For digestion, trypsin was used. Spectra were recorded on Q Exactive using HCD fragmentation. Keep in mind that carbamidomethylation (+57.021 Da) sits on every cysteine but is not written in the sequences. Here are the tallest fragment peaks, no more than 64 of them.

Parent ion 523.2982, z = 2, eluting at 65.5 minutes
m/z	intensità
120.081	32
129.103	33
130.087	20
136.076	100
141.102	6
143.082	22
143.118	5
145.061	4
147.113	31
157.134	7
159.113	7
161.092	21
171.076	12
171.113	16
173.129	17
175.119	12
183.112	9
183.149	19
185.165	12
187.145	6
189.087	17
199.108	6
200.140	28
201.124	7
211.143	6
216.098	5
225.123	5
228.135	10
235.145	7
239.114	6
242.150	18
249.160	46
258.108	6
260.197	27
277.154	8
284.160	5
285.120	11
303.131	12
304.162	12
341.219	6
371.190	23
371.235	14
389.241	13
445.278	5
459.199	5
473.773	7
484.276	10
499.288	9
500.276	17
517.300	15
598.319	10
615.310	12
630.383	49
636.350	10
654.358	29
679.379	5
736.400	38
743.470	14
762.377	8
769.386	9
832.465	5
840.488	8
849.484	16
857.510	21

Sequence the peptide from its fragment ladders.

For the precursor at m/z 523.2982 in charge state 2+, the neutral mass is 1044.582 Da.

y-ion ladder, read starting at the C-terminus, from H2O plus a proton (19.018):
y1 147.113: +128.095 = K
y2 260.197: +113.084 = L/I
y3 389.241: +129.044 = E
y4 517.300: +128.059 = Q
y5 630.383: +113.083 = L/I
y6 743.470: +113.087 = L/I
y7 857.510: +114.040 = N
MH+ exceeds the last y ion by 188.08, corresponding to perhaps G + M, or S + T (order unknown)

Starting from a proton (1.007), the b series reads from the N-terminus:
b2 189.087: +188.080 = perhaps G + M, or S + T (order unknown)
b3 303.131: +114.044 = N

Reading, N- to C-terminus: [188.080 Da]NLLQELK (unresolved stretches are given as masses). I and L are not distinguished.

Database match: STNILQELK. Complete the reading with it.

188.080 Da is ST, whose residues add up to 188.080.
The peptide's calculated mass is 1044.582 Da.

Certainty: very high, 99%
Assignments: y5 (630.383); y1-H2O (129.103); y1 (147.113); y2 (260.197); LQE internal (371.190); y7 (857.510); a2 (161.092); y1-NH3 (130.087); b2 (189.087); y4-NH3 (500.276); y4 (517.300); y6 (743.470); y3 (389.241); b2-H2O (171.076); b3 (303.131); b3-H2O (285.120); ILQE internal (484.276); y4-H2O (499.288); y7-NH3 (840.488); NIL internal (341.219)